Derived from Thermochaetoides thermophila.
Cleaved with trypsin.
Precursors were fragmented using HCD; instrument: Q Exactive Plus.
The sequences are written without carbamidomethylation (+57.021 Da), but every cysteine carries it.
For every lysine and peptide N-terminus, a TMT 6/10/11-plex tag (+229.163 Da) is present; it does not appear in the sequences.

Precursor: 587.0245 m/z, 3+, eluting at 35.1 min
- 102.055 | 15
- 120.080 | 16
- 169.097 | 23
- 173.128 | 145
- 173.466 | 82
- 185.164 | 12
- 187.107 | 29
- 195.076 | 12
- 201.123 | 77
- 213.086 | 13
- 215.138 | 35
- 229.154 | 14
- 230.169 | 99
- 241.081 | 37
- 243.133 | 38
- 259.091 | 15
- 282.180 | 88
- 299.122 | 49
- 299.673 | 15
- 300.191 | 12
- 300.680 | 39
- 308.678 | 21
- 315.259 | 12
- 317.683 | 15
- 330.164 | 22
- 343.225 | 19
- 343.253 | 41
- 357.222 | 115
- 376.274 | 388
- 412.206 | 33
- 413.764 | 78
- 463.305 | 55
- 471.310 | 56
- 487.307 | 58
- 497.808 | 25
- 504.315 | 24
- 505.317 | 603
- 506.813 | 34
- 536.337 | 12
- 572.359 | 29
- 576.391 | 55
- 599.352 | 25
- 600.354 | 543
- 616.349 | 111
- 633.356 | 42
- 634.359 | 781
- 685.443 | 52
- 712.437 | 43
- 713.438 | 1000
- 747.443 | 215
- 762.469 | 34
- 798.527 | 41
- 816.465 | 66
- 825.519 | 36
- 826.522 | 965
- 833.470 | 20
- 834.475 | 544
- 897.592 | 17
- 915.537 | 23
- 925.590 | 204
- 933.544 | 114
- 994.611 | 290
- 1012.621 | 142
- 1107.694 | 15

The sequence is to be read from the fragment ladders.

With m/z 587.0245 and charge 3+, the precursor has a neutral mass of 1758.052 Da.

The y series is read from the C-terminus and starts from water plus a proton (19.018):
y1 376.274: +357.256 = K(+229.16)
y2 505.317: +129.043 = E
y3 634.359: +129.042 = E
y4 747.443: +113.084 = L/I
y5 834.475: +87.032 = S
y6 933.544: +99.069 = V
Interval from the last y ion to the full peptide (MH+): 825.51 = unidentified residues

For the b series, read from the N-terminus and start from a proton (1.007):
b1 343.253: +342.246 = L/I with the terminal +229.16
b2 471.310: +128.057 = Q
b3 600.354: +129.044 = E
b4 713.438: +113.084 = L/I
b5 826.522: +113.084 = L/I
b6 925.590: +99.068 = V
b7 1012.621: +87.031 = S

IQELLVSLEEK matches; calculated mass 1758.054 Da. Telling L from I takes more than these masses.

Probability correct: 0.99
Explained peaks:
mz,ion
102.055,imm E
169.097,internal VS-H2O
173.128,internal SL-CO
187.107,internal VS
201.123,internal SL
215.138,internal EL-CO
230.169,whole tag
241.081,internal EE-H2O
243.133,internal EL
259.091,internal EE
282.180,internal LVS-H2O
300.191,internal LVS
308.678,y3-H2O^2
315.259,a1
317.683,y3^2
330.164,internal SLE
343.253,b1
376.274,y1
471.310,b2
487.307,y2-H2O
505.317,y2
572.359,a3
600.354,b3
616.349,y3-H2O
634.359,y3
685.443,a4
713.438,b4
747.443,y4
798.527,a5
816.465,y5-H2O
826.522,b5
834.475,y5
897.592,a6
915.537,y6-H2O
925.590,b6
933.544,y6
994.611,b7-H2O
1012.621,b7
1107.694,b8-H2O